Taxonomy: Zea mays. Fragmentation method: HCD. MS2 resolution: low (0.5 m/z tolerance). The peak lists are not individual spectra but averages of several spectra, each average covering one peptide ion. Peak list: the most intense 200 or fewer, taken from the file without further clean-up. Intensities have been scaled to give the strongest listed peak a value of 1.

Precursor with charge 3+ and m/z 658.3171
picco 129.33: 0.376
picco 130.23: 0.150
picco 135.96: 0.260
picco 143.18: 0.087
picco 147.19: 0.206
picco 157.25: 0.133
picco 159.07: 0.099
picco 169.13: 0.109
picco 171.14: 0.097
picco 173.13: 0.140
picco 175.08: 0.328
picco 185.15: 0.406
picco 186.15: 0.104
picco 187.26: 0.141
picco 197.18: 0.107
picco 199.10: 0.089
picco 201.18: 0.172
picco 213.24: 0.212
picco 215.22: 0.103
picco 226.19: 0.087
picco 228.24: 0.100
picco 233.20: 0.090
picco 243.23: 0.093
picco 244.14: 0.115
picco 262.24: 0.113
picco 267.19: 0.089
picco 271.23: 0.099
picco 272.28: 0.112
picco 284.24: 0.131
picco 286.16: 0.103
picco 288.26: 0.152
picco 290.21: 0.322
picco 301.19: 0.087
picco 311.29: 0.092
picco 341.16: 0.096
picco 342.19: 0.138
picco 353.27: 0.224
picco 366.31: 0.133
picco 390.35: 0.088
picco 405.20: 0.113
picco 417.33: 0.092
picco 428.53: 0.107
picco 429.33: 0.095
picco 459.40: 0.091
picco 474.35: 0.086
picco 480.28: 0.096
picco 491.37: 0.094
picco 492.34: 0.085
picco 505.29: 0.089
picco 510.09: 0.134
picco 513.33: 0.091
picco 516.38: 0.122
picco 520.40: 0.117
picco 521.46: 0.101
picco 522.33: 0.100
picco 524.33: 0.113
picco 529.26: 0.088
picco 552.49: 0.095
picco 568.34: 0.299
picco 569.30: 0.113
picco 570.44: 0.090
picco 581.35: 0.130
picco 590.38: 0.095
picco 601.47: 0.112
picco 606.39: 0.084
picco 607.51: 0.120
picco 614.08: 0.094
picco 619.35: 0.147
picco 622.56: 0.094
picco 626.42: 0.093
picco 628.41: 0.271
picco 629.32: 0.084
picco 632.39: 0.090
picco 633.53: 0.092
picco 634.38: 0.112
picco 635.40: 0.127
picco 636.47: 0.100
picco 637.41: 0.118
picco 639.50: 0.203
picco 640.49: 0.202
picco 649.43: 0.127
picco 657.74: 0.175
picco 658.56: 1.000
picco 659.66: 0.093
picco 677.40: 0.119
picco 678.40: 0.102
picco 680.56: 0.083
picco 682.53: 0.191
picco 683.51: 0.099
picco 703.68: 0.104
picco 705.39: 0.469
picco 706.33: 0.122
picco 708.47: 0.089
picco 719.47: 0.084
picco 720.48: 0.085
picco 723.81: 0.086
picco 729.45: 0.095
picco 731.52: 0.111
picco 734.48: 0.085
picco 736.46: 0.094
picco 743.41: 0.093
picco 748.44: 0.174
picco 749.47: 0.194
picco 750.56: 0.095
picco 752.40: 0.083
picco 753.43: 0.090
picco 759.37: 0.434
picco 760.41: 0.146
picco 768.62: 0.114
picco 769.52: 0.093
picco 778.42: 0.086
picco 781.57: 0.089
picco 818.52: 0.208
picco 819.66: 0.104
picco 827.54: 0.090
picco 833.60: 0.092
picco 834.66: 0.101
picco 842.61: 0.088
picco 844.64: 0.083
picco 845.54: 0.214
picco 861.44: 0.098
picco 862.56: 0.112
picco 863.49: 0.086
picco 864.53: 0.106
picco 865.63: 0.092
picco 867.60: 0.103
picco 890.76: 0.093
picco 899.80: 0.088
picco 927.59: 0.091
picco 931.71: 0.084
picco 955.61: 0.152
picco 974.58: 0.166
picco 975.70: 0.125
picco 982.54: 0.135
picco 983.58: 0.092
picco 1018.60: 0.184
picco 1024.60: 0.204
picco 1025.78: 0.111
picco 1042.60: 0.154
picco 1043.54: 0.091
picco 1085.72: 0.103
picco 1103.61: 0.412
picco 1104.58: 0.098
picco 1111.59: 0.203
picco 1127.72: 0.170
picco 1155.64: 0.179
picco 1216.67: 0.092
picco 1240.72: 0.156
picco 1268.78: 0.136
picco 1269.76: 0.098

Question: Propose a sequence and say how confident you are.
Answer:
1. MRPNEMPVSLIHYDDR | 0.99

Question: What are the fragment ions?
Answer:
y1	175.08
y2	290.21
y3	405.20
y4	568.34
y5	705.39
y5(2+)	353.27
y6	818.52
y8	1018.60
y8(2+)	510.09
b2	288.26
b5	628.41
b6	759.37
b8	955.61
b9	1042.60
b10	1155.64
b11	1268.78
b12(2+)	703.68
b14(2+)	842.61
b2-NH3	271.23
y4 iso1	569.30
b5 iso1	629.32
y5 iso1	706.33
b6 iso1	760.41
y6 iso1	819.66
b9 iso1	1043.54
b11 iso1	1269.76

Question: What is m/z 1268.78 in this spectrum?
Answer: m/z: 1268.78 | Ion: b11 | Description: the first 11 residues (MRPNEMPVSLI), charge 1+

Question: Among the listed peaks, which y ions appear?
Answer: y1, y2, y3, y4, y5, y6 and y8.

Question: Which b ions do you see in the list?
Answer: b2, b5, b6, b8, b9, b10, b11, b12 and b14.